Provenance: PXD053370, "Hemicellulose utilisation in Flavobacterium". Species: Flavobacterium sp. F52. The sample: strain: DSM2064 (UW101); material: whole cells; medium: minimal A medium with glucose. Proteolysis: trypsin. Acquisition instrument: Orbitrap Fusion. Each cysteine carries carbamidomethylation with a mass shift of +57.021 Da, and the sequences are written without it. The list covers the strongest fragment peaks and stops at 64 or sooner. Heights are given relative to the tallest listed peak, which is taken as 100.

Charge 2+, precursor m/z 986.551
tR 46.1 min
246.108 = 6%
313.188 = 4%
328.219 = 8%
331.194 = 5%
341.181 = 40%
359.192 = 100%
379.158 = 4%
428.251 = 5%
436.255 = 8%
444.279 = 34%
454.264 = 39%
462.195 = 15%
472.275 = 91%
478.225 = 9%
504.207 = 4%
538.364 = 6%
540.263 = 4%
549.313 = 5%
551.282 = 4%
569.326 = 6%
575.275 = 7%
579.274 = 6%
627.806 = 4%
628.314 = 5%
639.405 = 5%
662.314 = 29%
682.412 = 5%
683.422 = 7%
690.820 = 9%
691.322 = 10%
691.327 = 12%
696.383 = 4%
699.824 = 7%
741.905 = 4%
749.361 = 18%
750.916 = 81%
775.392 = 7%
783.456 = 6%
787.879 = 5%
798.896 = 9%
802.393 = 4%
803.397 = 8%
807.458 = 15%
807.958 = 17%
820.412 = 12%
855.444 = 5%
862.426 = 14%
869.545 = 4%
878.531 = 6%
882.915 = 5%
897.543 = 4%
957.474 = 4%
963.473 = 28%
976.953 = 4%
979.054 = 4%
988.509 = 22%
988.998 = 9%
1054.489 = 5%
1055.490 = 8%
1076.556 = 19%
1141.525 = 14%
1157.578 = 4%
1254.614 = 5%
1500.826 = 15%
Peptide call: GSTIIPLTLLTSISIDN(+0.98)GR (85%); alternatively other (15%)
Modifications: deamidation on N17
Calculated mass: 1971.0888 Da
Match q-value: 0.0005
Measured neutral mass: 1971.087 Da
Peak assignments: {"b4": 359.192, "b5": 472.275, "y14++": 750.916, "b4-H2O": 341.181, "b5-H2O": 454.264, "a5": 444.279, "y6": 662.314, "y9": 963.473, "y10": 1076.556, "y15++ M+1": 807.958, "y4": 462.195, "y15++": 807.458, "y14": 1500.826, "y8": 862.426, "y5": 575.275, "y7": 775.392, "b3": 246.108, "b9-H2O": 878.531, "b6": 569.326, "b8": 783.456, "b7": 682.412, "a4": 331.194, "int(PLTLLT)": 639.405, "y14-H2O++": 741.905}